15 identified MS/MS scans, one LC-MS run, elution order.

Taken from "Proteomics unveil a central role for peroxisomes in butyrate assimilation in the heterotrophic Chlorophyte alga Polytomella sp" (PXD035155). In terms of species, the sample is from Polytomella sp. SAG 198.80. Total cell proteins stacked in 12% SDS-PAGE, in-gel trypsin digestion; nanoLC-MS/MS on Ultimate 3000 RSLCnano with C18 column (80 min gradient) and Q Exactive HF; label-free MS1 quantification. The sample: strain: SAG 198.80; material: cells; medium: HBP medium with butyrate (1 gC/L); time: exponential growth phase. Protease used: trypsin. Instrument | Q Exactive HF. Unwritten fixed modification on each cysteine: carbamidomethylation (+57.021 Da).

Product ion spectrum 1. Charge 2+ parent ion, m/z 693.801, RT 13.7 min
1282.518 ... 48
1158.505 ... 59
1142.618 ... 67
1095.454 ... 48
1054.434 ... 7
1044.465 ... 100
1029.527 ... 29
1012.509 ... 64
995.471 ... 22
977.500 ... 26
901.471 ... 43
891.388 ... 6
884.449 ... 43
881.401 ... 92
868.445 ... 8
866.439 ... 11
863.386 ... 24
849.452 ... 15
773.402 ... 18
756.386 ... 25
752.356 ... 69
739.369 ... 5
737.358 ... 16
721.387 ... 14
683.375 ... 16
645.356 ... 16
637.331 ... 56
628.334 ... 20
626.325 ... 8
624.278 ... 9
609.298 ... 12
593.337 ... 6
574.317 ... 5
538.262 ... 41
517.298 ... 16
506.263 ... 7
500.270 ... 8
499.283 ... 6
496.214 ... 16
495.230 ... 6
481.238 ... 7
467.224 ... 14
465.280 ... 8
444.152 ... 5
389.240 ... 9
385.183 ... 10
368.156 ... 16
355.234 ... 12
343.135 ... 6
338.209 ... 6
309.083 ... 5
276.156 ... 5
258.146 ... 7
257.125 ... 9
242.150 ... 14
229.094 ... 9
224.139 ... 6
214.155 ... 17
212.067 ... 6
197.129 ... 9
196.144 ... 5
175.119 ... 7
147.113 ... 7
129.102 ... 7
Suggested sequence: NNNYEDVAYER, 0.99
Matched intensity: 37% | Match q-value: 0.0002
Ions assigned: 175.119: y1, 212.067: b2-NH3, 229.094: b2, 343.135: b3, 467.224: y3, 538.262: y4, 637.331: y5, 752.356: y6, 863.386: y7-H2O, 881.401: y7, 1044.465: y8, 1158.505: y9
Probable second peptide in the scan: QLLQQQQQLEK (2+), giving 147.113: y1, 242.150: b2, 276.156: y2, 355.234: b3, 389.240: y3, 517.298: y4, 645.356: y5, 901.471: y7, 1029.527: y8, 1142.618: y9

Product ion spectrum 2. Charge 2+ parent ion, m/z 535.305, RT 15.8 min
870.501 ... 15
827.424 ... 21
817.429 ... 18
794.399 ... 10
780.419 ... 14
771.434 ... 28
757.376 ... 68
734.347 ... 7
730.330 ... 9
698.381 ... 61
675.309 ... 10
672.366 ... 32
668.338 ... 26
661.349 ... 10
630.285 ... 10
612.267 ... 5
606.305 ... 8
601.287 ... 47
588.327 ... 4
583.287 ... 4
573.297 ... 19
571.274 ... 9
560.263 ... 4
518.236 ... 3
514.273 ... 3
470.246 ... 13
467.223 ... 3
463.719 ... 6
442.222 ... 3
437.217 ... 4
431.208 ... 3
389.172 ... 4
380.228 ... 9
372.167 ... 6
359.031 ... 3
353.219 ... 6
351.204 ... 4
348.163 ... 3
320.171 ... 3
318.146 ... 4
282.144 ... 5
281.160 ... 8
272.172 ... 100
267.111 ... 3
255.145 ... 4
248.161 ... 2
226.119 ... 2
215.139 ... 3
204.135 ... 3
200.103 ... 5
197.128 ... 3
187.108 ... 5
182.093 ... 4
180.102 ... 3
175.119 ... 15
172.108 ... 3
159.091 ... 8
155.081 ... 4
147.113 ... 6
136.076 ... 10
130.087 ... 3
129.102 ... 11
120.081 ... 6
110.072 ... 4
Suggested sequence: QAVVVSVDPR, 0.99
Matched intensity: 35% | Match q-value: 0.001
Ions assigned: 172.108: a2, 175.119: y1, 182.093: b2-H2O, 200.103: b2, 255.145: y2-NH3, 272.172: y2, 281.160: b3-H2O, 282.144: b3-NH3, 380.228: b4-H2O, 573.297: y5, 672.366: y6, 771.434: y7, 780.419: b8-H2O, 870.501: y8

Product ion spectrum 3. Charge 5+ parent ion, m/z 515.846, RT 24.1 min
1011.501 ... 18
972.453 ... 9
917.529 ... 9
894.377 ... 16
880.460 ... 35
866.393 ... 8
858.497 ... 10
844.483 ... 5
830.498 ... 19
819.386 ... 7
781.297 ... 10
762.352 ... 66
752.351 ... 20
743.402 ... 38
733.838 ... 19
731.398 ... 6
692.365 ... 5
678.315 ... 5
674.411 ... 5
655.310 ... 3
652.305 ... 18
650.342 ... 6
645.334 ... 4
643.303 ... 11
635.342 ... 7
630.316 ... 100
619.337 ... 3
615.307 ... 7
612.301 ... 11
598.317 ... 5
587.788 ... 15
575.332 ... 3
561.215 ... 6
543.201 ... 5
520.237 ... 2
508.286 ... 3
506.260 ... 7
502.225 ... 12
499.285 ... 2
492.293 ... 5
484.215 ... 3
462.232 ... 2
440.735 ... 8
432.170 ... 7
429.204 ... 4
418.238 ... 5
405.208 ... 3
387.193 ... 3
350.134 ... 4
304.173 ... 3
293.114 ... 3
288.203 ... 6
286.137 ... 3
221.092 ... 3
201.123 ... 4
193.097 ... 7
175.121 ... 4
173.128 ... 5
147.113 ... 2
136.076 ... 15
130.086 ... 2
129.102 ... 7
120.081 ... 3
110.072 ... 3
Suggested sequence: LKETYCGSIGYEYMHIPDRDK, 0.99
Matched intensity: 66% | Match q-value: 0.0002
Ions assigned: 110.072: imm(H), 129.102: y1-H2O, 130.086: y1-NH3, 136.076: imm(Y), 147.113: y1, 173.128: int(SI-CO), 193.097: int(GY-CO), 201.123: int(SI), 221.092: int(GY), 293.114: int(YE), 350.134: int(GYE), 418.238: y3, 432.170: int(YMH), 440.735: y7^2, 484.215: int(PDRD), 506.260: y8^2, 561.215: int(EYMH), 587.788: y9^2, 612.301: y5-H2O, 630.316: y5, 635.342: b5, 643.303: y10-H2O^2, 652.305: y10^2, 733.838: y11^2, 743.402: y6, 762.352: y12^2, 880.460: y7, 1011.501: y8

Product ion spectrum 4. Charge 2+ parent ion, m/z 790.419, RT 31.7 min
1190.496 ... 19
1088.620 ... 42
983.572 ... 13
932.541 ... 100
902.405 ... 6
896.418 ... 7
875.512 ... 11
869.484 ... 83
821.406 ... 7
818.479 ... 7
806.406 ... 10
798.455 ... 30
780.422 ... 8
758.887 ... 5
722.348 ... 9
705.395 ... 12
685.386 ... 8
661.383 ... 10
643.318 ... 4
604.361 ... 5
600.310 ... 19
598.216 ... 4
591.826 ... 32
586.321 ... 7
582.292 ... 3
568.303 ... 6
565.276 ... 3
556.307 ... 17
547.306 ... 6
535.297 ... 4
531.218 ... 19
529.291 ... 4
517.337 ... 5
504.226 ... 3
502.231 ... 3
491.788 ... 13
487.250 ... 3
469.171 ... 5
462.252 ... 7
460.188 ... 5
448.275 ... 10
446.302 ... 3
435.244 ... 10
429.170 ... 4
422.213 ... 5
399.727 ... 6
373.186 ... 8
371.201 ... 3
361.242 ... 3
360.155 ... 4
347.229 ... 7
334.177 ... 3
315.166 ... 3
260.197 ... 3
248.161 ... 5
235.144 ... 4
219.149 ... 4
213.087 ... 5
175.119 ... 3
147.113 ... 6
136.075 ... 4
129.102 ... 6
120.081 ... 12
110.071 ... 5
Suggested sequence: ETFNGVGGLTSAVVTK, 0.99
Matched intensity: 33% | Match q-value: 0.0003
Ions assigned: 120.081: imm(F), 129.102: y1-H2O, 147.113: y1, 213.087: b2-H2O, 248.161: y2, 347.229: y3, 360.155: b3-H2O, 446.302: y4, 517.337: y5, 531.218: b5-H2O, 604.361: y6, 875.512: y9, 932.541: y10, 1088.620: y12

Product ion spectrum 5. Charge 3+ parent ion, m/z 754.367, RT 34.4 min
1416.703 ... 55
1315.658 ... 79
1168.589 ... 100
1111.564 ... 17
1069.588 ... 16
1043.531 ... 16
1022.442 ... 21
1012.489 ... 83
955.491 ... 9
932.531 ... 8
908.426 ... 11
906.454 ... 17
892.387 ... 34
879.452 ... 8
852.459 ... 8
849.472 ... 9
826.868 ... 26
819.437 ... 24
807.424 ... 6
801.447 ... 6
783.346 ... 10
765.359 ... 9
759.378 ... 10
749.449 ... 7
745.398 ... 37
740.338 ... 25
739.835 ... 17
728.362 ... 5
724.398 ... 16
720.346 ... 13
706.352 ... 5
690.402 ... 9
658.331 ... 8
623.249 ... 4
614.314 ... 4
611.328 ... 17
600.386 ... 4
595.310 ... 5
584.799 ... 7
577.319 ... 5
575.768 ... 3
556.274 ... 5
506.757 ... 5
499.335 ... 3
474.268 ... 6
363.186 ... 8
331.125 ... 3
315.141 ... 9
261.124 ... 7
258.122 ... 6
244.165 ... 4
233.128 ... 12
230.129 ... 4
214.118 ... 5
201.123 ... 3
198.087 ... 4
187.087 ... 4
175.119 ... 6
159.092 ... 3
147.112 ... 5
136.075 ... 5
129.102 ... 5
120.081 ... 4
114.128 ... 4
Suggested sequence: AWGVSNETTFGVCQLHEVAR, 0.99
Matched intensity: 50% | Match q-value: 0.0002
Ions assigned: 120.081: imm(F), 159.092: imm(W), 175.119: y1, 230.129: a2, 258.122: b2, 315.141: b3, 331.125: int(SNE), 474.268: y4, 506.757: y8^2, 584.799: y10^2, 611.328: y5, 658.331: y11^2, 724.398: y6, 759.378: y13^2, 852.459: y7, 1012.489: y8, 1111.564: y9, 1168.589: y10, 1315.658: y11, 1416.703: y12

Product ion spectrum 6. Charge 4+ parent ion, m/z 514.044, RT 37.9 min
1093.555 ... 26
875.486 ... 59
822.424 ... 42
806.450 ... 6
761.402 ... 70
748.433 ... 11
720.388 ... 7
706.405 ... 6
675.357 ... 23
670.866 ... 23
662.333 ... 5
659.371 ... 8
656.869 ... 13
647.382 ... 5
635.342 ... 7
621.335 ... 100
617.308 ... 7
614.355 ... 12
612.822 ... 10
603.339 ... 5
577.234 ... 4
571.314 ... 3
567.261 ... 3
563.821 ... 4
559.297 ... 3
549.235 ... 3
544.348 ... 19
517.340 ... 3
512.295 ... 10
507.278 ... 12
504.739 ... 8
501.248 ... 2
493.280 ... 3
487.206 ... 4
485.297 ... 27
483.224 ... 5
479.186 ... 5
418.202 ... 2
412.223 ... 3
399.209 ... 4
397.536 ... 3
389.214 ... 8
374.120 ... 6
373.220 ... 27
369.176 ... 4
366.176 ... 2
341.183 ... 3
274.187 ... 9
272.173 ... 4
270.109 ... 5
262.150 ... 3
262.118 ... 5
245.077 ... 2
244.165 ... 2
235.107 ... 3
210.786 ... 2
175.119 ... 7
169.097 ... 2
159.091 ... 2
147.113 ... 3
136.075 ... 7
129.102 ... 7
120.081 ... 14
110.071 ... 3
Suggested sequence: TRYTLLQHLDVVQLPTR, 0.99
Matched intensity: 33% | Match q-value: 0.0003
Ions assigned: 110.071: imm(H), 136.075: imm(Y), 175.119: y1, 366.176: int(HLD), 373.220: y3, 507.278: b8^2, 512.295: y9-NH3^2, 563.821: b9^2, 612.822: b10-NH3^2, 614.355: y5, 621.335: b10^2, 635.342: b5, 670.866: b11^2, 748.433: b6

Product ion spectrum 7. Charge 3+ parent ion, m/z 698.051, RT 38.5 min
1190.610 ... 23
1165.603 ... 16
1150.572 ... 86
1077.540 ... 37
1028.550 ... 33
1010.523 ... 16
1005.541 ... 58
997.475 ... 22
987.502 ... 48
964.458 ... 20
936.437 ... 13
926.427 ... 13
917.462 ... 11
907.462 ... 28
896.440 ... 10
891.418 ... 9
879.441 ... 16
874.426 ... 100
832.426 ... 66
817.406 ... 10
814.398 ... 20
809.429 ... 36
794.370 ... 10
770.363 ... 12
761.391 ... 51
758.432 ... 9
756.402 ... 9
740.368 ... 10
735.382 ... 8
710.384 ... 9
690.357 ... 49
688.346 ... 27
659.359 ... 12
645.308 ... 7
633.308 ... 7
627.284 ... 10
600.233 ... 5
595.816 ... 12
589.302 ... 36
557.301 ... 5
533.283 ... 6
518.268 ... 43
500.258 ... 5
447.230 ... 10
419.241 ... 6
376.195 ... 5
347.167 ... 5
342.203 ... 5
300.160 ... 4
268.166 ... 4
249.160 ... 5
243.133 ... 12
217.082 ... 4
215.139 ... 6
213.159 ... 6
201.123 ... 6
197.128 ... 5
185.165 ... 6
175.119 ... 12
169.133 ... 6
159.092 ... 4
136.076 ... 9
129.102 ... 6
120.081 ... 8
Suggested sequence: VLLEGPTGPLSPVAATAAASNR, 0.90
Matched intensity: 28% | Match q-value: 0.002
Ions assigned: 175.119: y1, 185.165: a2, 213.159: b2, 268.166: int(GPL), 376.195: y3, 447.230: y4, 500.258: y5-H2O, 518.268: y5, 589.302: y6, 690.357: y7, 761.391: y8, 832.426: y9, 1028.550: y11

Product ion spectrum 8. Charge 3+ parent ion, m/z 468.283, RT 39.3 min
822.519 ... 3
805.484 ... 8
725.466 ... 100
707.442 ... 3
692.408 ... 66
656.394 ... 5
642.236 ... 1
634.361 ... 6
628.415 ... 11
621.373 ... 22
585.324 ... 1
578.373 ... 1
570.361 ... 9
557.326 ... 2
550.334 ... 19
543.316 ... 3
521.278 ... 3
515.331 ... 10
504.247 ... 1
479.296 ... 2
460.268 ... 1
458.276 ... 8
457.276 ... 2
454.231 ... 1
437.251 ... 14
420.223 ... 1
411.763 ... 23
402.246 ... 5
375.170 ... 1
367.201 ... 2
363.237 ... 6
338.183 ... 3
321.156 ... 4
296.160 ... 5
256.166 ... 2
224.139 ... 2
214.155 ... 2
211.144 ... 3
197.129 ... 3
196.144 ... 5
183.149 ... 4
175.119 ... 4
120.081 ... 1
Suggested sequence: VKVTDLILNM(ox)IK, 0.90
Matched intensity: 9% | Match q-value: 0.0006
Ions assigned: 211.144: b2-NH3, 457.276: y4-CH4SO, 504.247: y4-NH3, 521.278: y4, 543.316: b5, 570.361: y5-CH4SO, 634.361: y5, 656.394: b6
Probable second peptide in the scan: LPPLLGLGR (2+), giving 175.119: y1, 402.246: y4, 515.331: y5, 628.415: y6, 725.466: y7, 822.519: y8

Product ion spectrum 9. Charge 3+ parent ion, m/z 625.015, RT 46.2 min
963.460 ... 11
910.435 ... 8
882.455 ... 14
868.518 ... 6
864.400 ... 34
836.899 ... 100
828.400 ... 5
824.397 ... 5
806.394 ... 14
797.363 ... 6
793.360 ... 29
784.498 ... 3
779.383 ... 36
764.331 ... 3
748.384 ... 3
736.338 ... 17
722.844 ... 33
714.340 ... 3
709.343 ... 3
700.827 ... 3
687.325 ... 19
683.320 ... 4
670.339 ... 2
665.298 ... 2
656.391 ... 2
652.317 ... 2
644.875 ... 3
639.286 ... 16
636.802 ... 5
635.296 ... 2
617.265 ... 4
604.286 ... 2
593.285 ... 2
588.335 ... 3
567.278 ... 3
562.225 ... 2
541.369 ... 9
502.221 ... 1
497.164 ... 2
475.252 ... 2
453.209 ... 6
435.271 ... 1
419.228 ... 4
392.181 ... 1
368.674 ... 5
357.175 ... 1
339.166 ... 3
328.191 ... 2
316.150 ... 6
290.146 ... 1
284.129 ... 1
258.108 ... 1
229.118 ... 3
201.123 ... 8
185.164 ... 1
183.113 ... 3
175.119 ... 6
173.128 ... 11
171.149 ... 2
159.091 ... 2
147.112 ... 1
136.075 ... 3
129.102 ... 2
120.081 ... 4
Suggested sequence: EVQEVIDYLKDPALLK, 0.90
Matched intensity: 8% | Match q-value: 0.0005
Ions assigned: 129.102: y1-H2O, 136.075: imm(Y), 147.112: y1, 201.123: a2, 229.118: b2, 339.166: b3-H2O, 357.175: b3, 541.369: y5, 567.278: b5-H2O, 588.335: y10^2, 644.875: y11^2, 656.391: y6

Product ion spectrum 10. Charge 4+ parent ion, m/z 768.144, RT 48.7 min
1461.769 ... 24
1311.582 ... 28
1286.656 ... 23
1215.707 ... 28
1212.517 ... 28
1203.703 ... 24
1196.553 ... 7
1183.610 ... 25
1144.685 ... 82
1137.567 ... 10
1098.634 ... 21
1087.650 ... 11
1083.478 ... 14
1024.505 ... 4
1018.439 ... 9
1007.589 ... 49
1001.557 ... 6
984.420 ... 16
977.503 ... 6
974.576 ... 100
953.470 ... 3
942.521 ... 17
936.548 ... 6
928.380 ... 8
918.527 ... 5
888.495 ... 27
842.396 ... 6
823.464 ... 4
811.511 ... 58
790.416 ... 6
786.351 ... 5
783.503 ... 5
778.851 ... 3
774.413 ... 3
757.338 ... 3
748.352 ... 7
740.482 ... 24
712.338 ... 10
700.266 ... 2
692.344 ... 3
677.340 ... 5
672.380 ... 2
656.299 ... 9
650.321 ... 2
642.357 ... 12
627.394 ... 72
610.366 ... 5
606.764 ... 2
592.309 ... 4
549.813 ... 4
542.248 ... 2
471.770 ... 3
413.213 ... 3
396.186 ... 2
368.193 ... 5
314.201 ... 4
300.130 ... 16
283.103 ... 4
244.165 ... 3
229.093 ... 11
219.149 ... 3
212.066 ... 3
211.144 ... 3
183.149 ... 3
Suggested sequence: NNAIVGNIGHFDNEIDMAGLYAIPNIKR, 0.90
Matched intensity: 52% | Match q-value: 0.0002
Ions assigned: 183.149: int(IP-CO), 211.144: int(IP), 212.066: b2-NH3, 229.093: b2, 283.103: b3-NH3, 300.130: b3, 314.201: y5^2, 396.186: b4-NH3, 413.213: b4, 610.366: y5-NH3, 627.394: y5, 740.482: y6, 748.352: b14^2, 811.511: y7, 974.576: y8, 1087.650: y9, 1137.567: b11, 1144.685: y10, 1215.707: y11, 1461.769: y13

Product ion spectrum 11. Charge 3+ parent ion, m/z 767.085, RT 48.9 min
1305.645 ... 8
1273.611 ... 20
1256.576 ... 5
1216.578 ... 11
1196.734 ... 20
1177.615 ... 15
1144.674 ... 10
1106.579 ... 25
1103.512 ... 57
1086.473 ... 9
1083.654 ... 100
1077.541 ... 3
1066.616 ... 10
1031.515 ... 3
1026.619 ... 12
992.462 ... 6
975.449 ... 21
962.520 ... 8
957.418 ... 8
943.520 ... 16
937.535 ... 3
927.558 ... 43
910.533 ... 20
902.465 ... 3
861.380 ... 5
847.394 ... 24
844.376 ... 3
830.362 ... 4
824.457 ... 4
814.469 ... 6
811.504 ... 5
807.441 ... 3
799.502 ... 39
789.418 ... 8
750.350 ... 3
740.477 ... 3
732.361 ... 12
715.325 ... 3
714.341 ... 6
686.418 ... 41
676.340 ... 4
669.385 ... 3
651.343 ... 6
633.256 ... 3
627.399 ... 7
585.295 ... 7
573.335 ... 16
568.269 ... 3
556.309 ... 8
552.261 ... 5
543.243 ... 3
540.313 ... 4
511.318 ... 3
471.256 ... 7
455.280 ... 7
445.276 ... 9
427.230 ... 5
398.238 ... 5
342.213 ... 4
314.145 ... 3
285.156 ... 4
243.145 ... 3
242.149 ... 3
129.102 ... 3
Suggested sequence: NKVENFDQQIGVQIIQNALK, 0.99
Matched intensity: 73% | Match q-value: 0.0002
Ions assigned: 129.102: y1-H2O, 242.149: int(QI), 243.145: b2, 285.156: int(GVQ), 314.145: int(QNA), 342.213: b3, 398.238: int(QIGV), 427.230: int(QQIG), 445.276: y4, 471.256: b4, 552.261: b9^2, 556.309: y5-NH3, 568.269: b5-NH3, 573.335: y5, 585.295: b5, 669.385: y6-NH3, 686.418: y6, 732.361: b6, 799.502: y7, 830.362: b7-NH3, 847.394: b7, 910.533: y8-NH3, 927.558: y8, 975.449: b8, 1026.619: y9, 1066.616: y10-NH3, 1083.654: y10, 1086.473: b9-NH3, 1103.512: b9, 1196.734: y11, 1216.578: b10, 1256.576: b11-NH3, 1273.611: b11

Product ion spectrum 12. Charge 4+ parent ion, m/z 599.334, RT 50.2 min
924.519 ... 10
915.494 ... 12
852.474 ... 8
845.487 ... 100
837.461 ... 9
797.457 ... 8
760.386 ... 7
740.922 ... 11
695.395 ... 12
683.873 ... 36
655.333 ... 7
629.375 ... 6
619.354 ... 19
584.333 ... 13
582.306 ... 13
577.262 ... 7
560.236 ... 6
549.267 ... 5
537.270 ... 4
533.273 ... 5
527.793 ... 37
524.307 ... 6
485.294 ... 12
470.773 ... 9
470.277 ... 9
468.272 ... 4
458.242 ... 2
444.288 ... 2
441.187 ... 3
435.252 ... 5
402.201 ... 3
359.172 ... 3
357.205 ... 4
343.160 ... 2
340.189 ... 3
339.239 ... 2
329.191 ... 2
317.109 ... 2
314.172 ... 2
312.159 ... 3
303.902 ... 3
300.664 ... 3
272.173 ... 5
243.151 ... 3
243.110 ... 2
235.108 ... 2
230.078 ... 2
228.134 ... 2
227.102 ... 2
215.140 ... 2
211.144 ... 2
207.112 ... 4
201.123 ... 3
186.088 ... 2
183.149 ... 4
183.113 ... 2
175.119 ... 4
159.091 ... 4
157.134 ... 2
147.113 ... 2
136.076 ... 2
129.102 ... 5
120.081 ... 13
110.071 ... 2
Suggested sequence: FSDNIKPILEALNAGVLNGRPR, 0.90
Matched intensity: 60% | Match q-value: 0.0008
Ions assigned: 120.081: imm(F), 175.119: y1, 183.149: int(PI-CO), 186.088: int(NA), 207.112: a2, 211.144: int(PI), 228.134: int(NI), 230.078: int(DN), 235.108: b2, 243.110: int(NAG), 243.151: y4^2, 272.173: y2, 314.172: int(LEA), 317.109: int(SDN), 339.239: int(IKP), 343.160: int(DNI), 468.272: y4-NH3, 470.277: y9^2, 485.294: y4, 524.307: int(PILEA), 549.267: a5, 560.236: b5-NH3, 577.262: b5, 582.306: y5-NH3, 619.354: y12^2, 683.873: y13^2, 695.395: y6-NH3, 845.487: y16^2, 915.494: b8

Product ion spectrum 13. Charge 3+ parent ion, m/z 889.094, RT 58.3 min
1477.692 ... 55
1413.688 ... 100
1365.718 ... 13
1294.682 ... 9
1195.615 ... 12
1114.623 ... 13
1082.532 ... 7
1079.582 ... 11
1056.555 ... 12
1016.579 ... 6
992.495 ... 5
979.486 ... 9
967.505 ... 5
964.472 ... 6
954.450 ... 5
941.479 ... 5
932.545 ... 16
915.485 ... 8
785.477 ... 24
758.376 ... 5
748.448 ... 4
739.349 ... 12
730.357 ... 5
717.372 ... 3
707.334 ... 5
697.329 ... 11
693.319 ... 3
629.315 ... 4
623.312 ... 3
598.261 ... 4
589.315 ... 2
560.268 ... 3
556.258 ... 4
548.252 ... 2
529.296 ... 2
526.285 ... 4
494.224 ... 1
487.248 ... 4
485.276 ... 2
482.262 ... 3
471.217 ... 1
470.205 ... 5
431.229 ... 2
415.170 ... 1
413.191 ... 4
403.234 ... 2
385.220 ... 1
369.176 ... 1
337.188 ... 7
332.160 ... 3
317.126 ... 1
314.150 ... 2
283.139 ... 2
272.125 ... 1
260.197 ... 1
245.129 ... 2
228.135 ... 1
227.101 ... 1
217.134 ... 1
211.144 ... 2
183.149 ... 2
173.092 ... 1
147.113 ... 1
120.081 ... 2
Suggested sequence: VGDPLFEPFSVPEMINVTHAYM(ox)R, 0.90
Matched intensity: 50% | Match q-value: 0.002
Ions assigned: 120.081: imm(F), 272.125: b3, 314.150: int(PFS-H2O), 332.160: int(PFS), 369.176: b4, 431.229: int(PFSV), 482.262: b5, 556.258: y4, 629.315: y5-CH4SO, 693.319: y5, 730.357: y12-H2O^2, 739.349: y12^2, 758.376: b7, 954.450: y16^2, 1056.555: y9-CH4SO, 1082.532: b20-NH3^2, 1413.688: y12-CH4SO, 1477.692: y12

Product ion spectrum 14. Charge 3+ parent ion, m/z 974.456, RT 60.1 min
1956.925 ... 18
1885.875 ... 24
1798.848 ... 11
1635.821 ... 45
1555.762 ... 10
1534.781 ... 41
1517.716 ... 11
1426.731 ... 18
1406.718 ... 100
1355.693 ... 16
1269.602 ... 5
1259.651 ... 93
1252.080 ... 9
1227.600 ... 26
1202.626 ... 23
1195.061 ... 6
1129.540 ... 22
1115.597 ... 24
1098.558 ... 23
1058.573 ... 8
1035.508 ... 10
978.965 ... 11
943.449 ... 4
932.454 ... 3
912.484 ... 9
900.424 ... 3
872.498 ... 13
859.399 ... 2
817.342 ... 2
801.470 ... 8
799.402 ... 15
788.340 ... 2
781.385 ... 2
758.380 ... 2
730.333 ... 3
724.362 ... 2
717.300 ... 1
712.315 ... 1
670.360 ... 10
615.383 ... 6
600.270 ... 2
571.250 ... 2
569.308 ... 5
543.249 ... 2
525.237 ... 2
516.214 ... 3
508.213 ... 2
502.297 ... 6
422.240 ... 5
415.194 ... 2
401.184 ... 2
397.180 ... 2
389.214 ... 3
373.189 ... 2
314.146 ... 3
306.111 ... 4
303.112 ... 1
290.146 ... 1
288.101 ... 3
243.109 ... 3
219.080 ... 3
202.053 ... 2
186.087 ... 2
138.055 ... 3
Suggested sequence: AM(ox)SLNMGMLASNEEAKEWIETFGFAK, 0.99
Matched intensity: 39% | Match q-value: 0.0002
Ions assigned: 219.080: b2, 288.101: b3-H2O, 303.112: int(NMG), 306.111: b3, 373.189: int(GMLA), 401.184: b4-H2O, 422.240: y4, 516.214: b5-NH3, 569.308: y5, 670.360: y6, 781.385: y7-H2O, 788.340: b8-CH4SO, 799.402: y7, 912.484: y8, 943.449: y16^2, 978.965: y17^2, 1035.508: y18^2, 1098.558: y9, 1129.540: y20^2, 1195.061: y21^2, 1227.600: y10, 1252.080: y22^2, 1355.693: y11, 1426.731: y12, 1555.762: y13, 1798.848: y15, 1885.875: y16, 1956.925: y17

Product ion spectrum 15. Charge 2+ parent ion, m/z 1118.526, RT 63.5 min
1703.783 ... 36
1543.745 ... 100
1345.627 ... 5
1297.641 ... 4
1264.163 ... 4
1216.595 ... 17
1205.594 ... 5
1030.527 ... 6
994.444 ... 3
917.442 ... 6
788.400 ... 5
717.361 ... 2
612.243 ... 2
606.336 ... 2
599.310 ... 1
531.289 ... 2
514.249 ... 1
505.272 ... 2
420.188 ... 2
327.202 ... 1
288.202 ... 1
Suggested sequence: AYQGLCPTEWIEAWNELR, 0.99
Matched intensity: 88% | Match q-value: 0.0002
Ions assigned: 288.202: y2, 420.188: b4, 514.249: y4-NH3, 531.289: y4, 717.361: y5, 788.400: y6, 917.442: y7, 1030.527: y8, 1216.595: y9, 1345.627: y10, 1543.745: y12, 1703.783: y13